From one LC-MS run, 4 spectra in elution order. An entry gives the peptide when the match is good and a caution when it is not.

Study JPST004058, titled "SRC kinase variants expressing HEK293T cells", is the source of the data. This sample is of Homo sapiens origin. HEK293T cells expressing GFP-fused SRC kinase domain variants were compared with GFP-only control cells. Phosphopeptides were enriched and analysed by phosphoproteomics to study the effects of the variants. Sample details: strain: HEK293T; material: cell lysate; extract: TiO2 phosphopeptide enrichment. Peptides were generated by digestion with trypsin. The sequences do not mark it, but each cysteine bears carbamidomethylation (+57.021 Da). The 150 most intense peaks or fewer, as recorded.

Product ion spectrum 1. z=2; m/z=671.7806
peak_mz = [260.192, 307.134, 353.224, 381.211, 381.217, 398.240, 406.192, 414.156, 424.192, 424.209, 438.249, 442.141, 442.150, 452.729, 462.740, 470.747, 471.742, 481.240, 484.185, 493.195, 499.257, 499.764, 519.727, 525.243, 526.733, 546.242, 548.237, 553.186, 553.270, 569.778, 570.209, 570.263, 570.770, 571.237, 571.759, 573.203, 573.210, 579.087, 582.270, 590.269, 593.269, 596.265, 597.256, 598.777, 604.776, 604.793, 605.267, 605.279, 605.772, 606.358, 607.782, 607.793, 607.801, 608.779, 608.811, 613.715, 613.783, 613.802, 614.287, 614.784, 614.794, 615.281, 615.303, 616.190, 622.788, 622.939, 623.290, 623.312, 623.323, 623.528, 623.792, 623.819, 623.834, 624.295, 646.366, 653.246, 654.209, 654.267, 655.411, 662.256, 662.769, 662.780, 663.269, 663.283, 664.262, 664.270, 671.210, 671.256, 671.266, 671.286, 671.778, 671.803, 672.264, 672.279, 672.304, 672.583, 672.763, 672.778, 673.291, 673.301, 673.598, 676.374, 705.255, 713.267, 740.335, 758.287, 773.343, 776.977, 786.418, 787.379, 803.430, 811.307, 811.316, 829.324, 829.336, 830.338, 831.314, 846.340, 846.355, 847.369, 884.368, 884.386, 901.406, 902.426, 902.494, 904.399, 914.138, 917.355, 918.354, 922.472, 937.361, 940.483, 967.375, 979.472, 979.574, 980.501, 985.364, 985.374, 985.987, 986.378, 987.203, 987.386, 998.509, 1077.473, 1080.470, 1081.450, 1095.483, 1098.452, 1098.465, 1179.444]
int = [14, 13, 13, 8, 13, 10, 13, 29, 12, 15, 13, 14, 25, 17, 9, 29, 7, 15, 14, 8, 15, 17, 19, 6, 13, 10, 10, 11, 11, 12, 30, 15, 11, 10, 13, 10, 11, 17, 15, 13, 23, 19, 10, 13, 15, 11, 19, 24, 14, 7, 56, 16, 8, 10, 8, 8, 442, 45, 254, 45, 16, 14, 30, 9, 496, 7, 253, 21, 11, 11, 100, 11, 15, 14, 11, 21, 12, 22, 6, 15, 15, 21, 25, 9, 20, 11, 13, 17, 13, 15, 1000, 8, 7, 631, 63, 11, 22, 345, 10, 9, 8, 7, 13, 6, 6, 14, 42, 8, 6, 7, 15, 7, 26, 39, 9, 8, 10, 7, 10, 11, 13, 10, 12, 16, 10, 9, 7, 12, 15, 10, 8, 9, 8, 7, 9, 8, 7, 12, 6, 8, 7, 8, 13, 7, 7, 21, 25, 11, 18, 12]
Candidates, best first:
  SCGHQTSASS[Phospho]LK | low, 60%
  SCGHQTSAS[Phospho]SLK | low, 40%
Localization is not certain.
Protein: Ras-related GTP-binding protein C (RRAGC, Q9HB90)
Annotation (first sequence):
a4: 414.156
internal GHQT: 424.192
b4: 442.150
y9-H3PO4++: 470.747
b10-H3PO4++: 493.195
y10-H3PO4++: 499.257
y9++: 519.727
y10++: 548.237
b5-NH3: 553.186
b5: 570.209
parent-H3PO4++: 622.788
parent-H3PO4++ isotope: 623.290
b6-H2O: 653.246
parent-H2O++: 662.769
parent-NH3++: 663.269
parent++: 671.778
parent++ isotope: 672.279
b7: 758.287
y7: 773.343
y8-H3PO4: 803.430
b8-H2O: 811.316
b8: 829.324
y8-NH3: 884.368
y8: 901.406
y9-H3PO4: 940.483
b10-H3PO4: 985.374
b10-H3PO4 isotope: 986.378
b10-H3PO4 2nd isotope: 987.386
y10-H2O: 1077.473
y10: 1095.483
b11-H3PO4: 1098.465

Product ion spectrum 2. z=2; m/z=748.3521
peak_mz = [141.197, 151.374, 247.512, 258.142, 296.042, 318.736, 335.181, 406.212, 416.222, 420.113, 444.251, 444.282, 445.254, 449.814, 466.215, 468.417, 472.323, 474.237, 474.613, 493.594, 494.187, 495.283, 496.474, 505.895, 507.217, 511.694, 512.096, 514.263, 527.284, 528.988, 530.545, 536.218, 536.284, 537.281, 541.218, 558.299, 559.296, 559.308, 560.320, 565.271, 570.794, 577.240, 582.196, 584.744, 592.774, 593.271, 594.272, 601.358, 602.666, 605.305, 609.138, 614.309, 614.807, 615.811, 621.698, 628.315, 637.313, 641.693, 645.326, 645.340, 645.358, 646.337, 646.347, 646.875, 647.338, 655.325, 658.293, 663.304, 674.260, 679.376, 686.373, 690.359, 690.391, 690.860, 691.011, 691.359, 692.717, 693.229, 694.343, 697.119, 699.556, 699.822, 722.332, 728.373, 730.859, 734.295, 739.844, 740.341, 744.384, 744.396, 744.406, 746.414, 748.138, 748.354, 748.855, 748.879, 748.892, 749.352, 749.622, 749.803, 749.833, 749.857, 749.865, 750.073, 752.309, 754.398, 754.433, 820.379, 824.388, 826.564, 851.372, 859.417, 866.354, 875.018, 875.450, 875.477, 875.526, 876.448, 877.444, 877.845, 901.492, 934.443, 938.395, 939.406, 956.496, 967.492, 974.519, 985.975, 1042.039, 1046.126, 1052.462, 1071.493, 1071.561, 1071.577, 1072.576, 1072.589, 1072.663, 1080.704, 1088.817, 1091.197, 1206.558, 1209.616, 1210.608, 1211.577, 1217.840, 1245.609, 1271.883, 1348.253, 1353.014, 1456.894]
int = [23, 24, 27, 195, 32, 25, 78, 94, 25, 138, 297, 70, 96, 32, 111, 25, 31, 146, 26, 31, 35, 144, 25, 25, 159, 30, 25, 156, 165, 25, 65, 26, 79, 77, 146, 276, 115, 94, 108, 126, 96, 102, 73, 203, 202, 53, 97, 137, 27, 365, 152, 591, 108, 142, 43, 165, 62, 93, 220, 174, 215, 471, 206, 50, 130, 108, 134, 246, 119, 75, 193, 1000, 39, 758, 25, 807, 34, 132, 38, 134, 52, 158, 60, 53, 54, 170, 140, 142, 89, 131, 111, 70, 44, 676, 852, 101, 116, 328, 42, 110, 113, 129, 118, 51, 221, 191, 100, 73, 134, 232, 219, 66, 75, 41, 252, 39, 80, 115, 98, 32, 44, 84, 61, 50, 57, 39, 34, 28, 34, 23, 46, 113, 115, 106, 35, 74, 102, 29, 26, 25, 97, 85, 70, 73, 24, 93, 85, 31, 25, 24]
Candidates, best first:
  VASS[Phospho]PVMVSNPATR | very high, 98%
Formula: C59H103N18O23PS
Calculated monoisotopic mass: 1494.6902 Da
Mass error: -0.4 ppm
Bonds covered: 9 of 13
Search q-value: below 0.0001
Protein: Host cell factor 1 (HCFC1, P51610)
Order taken from the database: V1-A2, P11-R14
Annotation:
b3: 258.142
y4: 444.251
y4 isotope: 445.254
y10-H2O++: 527.284
y10++: 536.284
y5: 558.299
y11-H3PO4++: 570.794
y12-H3PO4++: 614.309
y12-H3PO4++ isotope: 614.807
y6-NH3: 628.315
y6: 645.326
y12++: 663.304
b7-H2O: 734.295
parent-NH3++: 739.844
parent-NH3++ isotope: 740.341
y7: 744.396
parent++: 748.354
parent++ isotope: 748.855
parent++ 2nd isotope: 749.352
b7: 752.309
b8: 851.372
y8: 875.450
y8 isotope: 876.448
y8 2nd isotope: 877.444
b9: 938.395
b9 isotope: 939.406
y9-H2O: 956.496
y9: 974.519
b10: 1052.462
y10: 1071.561

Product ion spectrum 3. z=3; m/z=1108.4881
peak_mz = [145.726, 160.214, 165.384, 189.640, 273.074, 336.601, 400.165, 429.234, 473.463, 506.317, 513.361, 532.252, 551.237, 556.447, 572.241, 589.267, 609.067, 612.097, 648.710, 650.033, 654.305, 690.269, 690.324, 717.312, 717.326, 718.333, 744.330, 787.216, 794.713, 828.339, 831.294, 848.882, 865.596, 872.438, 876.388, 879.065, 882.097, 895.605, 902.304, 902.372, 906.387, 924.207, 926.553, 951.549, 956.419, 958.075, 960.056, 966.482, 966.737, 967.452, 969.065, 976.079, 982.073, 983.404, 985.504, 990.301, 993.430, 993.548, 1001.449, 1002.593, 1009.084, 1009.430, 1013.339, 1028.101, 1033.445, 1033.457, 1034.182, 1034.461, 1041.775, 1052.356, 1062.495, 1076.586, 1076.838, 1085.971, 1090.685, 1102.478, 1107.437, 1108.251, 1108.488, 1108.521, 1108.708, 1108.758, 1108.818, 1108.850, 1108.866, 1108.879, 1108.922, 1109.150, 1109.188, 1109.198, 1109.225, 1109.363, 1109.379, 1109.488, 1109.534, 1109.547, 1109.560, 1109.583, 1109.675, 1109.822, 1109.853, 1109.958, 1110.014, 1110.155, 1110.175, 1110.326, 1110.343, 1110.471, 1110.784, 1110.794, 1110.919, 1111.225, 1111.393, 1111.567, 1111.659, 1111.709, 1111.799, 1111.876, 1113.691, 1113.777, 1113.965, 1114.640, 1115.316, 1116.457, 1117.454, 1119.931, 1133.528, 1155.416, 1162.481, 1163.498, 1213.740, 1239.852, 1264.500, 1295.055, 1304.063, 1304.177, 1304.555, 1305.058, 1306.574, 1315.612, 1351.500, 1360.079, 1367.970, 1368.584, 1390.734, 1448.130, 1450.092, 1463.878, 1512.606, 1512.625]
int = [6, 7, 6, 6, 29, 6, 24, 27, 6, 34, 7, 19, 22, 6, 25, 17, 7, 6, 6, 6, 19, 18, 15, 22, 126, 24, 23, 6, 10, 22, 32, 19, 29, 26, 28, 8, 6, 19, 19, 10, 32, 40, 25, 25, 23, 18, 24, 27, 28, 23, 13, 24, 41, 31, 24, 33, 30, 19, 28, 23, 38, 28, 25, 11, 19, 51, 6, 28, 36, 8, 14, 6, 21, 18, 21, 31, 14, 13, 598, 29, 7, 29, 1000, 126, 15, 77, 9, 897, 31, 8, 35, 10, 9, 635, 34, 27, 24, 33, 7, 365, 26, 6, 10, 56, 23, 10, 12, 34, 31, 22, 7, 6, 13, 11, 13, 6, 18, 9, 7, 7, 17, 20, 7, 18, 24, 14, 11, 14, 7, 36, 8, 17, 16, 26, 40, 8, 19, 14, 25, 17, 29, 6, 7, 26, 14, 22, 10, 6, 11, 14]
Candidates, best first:
  SIVECQPDASATPGVGTADSPAAPTDS[Phospho]RDDQK | low, 40%
  SIVECQPDASATPGVGTADS[Phospho]PAAPTDSRDDQK | very low, 15%
Localization is not certain.
Annotation (first sequence):
b4: 429.234
b5: 589.267
b6: 717.326
b6 isotope: 718.333
y6: 828.339
y17++: 906.387
b9-NH3: 983.404
parent-H2O+++: 1102.478
parent+++: 1108.488
y22-NH3++: 1110.471
y26-H2O++: 1295.055
y26++: 1304.063
y26++ isotope: 1304.555
y26++ 2nd isotope: 1305.058
y28++: 1448.130
y29++: 1512.625

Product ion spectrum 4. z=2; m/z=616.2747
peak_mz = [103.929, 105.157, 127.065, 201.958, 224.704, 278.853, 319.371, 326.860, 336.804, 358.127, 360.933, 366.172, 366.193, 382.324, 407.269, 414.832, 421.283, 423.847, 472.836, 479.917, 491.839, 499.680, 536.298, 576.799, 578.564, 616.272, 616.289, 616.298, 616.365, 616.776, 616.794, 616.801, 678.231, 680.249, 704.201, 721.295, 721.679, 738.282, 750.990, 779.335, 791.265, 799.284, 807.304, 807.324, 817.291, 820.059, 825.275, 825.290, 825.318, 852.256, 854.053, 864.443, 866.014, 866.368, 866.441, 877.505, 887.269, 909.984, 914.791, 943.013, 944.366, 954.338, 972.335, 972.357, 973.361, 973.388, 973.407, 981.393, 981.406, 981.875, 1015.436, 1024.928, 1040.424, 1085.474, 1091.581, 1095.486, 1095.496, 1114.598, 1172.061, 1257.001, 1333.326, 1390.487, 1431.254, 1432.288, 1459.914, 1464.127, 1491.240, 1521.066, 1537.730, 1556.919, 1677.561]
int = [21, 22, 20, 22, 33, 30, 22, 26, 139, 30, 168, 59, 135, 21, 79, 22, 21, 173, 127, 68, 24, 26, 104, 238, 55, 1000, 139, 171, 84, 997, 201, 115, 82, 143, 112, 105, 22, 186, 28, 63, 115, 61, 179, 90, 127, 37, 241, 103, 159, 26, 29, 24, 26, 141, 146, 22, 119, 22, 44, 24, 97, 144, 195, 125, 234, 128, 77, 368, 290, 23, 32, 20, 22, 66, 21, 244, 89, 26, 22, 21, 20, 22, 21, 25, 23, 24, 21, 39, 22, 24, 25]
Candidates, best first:
  HLDSY[Phospho]EFLK | very high, 99%
Formula: C54H79N12O19P
Calculated monoisotopic mass: 1230.5322 Da
Mass error: +2.1 ppm
Bonds covered: 6 of 8
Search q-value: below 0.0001
Protein: Centromere protein R (ITGB3BP, Q13352)
Order taken from the database: H1-L2, L8-K9
Annotation:
b3: 366.172
y3: 407.269
y4: 536.298
parent++: 616.272
b5-H2O: 678.231
y5: 779.335
b6: 825.275
y6: 866.368
b7-H2O: 954.338
b7: 972.357
y7: 981.393